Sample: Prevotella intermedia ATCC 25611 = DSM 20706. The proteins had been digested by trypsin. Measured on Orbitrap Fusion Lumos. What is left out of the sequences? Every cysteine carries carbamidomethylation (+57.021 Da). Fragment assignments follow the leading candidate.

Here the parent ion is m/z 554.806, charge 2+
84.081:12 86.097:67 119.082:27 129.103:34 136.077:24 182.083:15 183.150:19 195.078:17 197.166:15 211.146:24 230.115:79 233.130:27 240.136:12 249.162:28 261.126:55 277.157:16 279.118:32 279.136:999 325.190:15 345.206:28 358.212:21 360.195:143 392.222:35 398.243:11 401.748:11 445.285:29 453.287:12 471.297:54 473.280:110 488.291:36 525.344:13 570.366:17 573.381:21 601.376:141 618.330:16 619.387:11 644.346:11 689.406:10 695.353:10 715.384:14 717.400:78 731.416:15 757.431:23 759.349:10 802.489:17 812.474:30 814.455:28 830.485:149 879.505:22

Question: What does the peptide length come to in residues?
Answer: A total of 9 residues.

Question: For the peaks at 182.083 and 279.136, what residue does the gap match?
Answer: Here the gap is 97.053, a match for proline (P) with its residue mass of 97.053.

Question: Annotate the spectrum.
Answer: 84.081 -> imm. K-NH3, 86.097 -> imm. L/I, 136.077 -> imm. Y, 182.083 -> y1, 183.150 -> int(LP-CO), 211.146 -> int(LP), 230.115 -> b2, 261.126 -> y2-H2O, 279.136 -> y2, 358.212 -> b3, 360.195 -> int(PYV), 392.222 -> y3, 473.280 -> y4-H2O, 488.291 -> int(KPYV), 618.330 -> b5, 689.406 -> a6, 717.400 -> b6, 802.489 -> a7, 812.474 -> b7-H2O, 830.485 -> b7, 879.505 -> y7

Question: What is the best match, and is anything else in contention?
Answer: TQKPYVLPY - 99%